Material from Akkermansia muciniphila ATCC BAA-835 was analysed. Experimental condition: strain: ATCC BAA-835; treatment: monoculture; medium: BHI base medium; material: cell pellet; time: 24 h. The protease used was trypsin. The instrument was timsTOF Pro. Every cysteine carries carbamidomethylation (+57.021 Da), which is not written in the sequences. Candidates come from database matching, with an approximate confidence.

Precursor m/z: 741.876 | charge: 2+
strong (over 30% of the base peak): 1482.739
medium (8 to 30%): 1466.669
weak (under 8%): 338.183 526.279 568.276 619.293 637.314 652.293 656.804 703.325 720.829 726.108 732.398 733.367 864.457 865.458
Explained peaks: -
Ranked matches: unidentified
Measured neutral mass: 1481.737 Da